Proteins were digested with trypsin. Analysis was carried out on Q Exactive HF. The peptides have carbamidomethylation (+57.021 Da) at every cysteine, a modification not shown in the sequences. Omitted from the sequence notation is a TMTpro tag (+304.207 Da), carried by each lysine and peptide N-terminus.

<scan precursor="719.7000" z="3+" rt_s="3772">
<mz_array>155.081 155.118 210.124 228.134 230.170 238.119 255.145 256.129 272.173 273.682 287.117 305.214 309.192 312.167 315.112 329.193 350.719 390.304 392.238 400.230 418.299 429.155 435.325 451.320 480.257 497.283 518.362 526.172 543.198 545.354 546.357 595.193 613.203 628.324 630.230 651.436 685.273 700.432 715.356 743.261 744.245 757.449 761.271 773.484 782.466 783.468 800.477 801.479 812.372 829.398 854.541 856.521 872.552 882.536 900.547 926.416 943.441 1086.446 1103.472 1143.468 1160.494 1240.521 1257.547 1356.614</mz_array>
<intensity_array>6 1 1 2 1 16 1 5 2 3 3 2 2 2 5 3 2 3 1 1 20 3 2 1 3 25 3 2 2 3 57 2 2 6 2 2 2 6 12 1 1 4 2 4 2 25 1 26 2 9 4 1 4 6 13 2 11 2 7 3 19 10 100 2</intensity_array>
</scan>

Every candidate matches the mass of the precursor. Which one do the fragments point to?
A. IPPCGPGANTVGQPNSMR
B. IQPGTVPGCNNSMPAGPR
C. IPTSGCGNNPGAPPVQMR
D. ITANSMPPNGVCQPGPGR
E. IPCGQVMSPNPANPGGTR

(B)

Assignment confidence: near certain, 99%
Peak identities: {"1257.55": "y12", "546.36": "b2", "801.48": "b5", "497.28": "y5", "783.47": "b5-H2O", "418.30": "b1", "1160.49": "y11", "238.12": "internal PGT-H2O", "900.55": "b6", "715.36": "y7", "943.44": "y9", "1240.52": "y12-NH3", "829.40": "y8", "1103.47": "y10", "700.43": "b4", "882.54": "b6-H2O", "628.32": "y6", "155.08": "internal PG", "256.13": "internal PGT", "315.11": "internal PGC", "872.55": "a6", "773.48": "a5", "480.26": "y5-NH3", "390.30": "a1", "329.19": "y3", "429.16": "internal PGCN", "1143.47": "y11-NH3", "518.36": "a2", "1356.61": "y13", "305.21": "whole tag", "926.42": "y9-NH3", "812.37": "y8-NH3", "543.20": "internal PGCNN", "1086.45": "y10-NH3", "312.17": "y3-NH3", "272.17": "y2", "630.23": "internal PGCNNS", "400.23": "y4", "255.15": "y2-NH3"}